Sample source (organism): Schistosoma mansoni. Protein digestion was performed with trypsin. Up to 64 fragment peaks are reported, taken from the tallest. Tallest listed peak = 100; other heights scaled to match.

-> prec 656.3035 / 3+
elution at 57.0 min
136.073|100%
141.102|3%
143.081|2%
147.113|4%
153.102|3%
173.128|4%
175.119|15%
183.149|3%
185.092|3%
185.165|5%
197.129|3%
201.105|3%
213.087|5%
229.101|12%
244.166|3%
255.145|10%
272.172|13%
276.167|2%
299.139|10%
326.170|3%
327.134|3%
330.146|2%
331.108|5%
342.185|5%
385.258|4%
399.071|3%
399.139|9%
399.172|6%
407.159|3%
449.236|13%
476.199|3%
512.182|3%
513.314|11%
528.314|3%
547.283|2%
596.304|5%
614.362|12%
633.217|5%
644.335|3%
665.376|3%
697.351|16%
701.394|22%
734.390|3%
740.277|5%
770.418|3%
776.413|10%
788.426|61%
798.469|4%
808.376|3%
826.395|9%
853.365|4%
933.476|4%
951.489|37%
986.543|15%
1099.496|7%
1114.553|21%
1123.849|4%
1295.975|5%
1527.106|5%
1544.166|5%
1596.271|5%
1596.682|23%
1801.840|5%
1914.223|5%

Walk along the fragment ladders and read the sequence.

The neutral mass of the precursor (m/z 656.3035, 3+) is 1965.889 Da.

In the y series, reading runs from the C-terminus and begins at water plus a proton (19.018):
y1 175.119: +156.101 = R
y2 272.172: +97.053 = P
y3 385.258: +113.086 = L/I
y4 513.314: +128.056 = Q
y5 614.362: +101.048 = T
y6 701.394: +87.032 = S
y7 788.426: +87.032 = S
y8 951.489: +163.063 = Y
y9 1114.553: +163.064 = Y
From the final y ion to the full peptide (MH+): 852.34 = a gap of unknown composition

b series, reading in from the N-terminus, initial value a proton (1.007):
b? 512.182: +511.175 = a gap of unknown composition
b? 740.277: +228.095 = a gap consistent with D + L/I, or E + V, or M + P, or N + N
b? 853.365: +113.088 = L/I

Together the steps give (511.175 Da)(228.095 Da)LYYSSTQLPR, with each open stretch written as its mass. L stands for leucine or isoleucine, which have the same mass.

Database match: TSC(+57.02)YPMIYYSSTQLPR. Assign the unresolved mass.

Gap 511.175 -> TSC(+57.02)Y (511.174)
Gap 228.095 -> PM (228.093)
Total: 1965.896 Da calculated, 1965.889 Da from the precursor.

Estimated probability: 99%
Labelled peaks: 175.119 = y1, 201.105 = internal PM-CO, 229.101 = internal PM, 255.145 = y2-NH3, 272.172 = y2, 299.139 = internal YY-CO, 327.134 = internal YY, 331.108 = b3-H2O, 342.185 = internal PMI, 385.258 = y3, 512.182 = b4, 513.314 = y4, 614.362 = y5, 701.394 = y6, 740.277 = b6, 770.418 = y7-H2O, 788.426 = y7, 853.365 = b7, 933.476 = y8-H2O, 951.489 = y8, 1114.553 = y9